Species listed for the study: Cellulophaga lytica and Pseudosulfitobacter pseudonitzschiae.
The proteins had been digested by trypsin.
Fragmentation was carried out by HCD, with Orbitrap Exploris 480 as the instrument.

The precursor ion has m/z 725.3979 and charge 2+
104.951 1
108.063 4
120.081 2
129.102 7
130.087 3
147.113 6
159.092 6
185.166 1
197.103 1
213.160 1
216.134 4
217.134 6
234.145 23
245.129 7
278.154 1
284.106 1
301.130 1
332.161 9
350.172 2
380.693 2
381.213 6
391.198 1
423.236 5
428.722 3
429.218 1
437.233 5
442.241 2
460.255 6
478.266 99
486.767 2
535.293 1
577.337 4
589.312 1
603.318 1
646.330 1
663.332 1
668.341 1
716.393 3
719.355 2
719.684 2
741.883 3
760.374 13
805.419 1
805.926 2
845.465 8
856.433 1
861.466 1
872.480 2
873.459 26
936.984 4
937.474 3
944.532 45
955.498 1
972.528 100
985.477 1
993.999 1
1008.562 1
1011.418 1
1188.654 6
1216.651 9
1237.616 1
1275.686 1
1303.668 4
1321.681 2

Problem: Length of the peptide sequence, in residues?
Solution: Residues: 13.

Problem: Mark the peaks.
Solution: 147.113 (y1 +K) | 234.145 (y2 +S) | 381.213 (y3 +F) | 478.266 (y4 +P) | 577.337 (y5 +V) | 1008.562 (y9) | 442.241 (b4) | 589.312 (b5 +F) | 646.330 (b6 +G) | 760.374 (b7 +N) | 380.693 (b7++) | 873.459 (b8 +L) | 437.233 (b8++) | 972.528 (b9 +V) | 486.767 (b9++) | 535.293 (b10++ +P) | 1216.651 (b11 +F) | 1303.668 (b12 +S) | 129.102 (y1-H2O) | 130.087 (y1-NH3) | 216.134 (y2-H2O) | 460.255 (y4-H2O) | 197.103 (b2-NH3) | 856.433 (b8-NH3) | 428.722 (b8-NH3++) | 955.498 (b9-NH3) | 845.465 (a8) | 944.532 (a9) | 1188.654 (a11) | 1275.686 (a12) | 716.393 (precursor-H2O++) | 185.166 (LV-CO internal) | 213.160 (LV internal) | 217.134 (PF-CO internal) | 245.129 (PF internal) | 332.161 (PFS internal) | 120.081 (Imm-F)

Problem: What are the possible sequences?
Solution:
* GREVFGNLVPFSK (prob. 99%)